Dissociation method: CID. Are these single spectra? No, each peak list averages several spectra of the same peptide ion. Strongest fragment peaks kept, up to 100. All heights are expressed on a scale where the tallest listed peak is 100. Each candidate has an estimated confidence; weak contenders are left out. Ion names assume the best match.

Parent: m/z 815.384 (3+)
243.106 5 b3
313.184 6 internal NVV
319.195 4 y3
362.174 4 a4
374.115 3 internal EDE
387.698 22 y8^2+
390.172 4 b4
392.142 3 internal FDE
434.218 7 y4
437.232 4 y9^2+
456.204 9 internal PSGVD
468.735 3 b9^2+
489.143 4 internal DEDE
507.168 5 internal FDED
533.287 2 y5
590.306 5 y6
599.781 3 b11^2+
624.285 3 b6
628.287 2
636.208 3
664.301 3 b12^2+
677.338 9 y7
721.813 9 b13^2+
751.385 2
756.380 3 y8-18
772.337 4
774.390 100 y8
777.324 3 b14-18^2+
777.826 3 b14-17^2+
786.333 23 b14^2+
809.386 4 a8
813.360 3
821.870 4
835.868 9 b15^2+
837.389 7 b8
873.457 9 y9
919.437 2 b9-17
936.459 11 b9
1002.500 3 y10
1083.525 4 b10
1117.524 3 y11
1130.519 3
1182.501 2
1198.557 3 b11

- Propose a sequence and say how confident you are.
  NAGFPHNVVFDEDEVPSGVDATK (almost certain)

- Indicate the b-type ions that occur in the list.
  b3, b4, b6, b8, b9, b10, b11, b12, b13, b14 and b15.

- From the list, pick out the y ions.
  y3, y4, y5, y6, y7, y8, y9, y10 and y11.

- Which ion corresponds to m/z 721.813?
  Identity of m/z 721.813: b13^2+ - the first 13 residues (NAGFPHNVVFDED), charge 2+.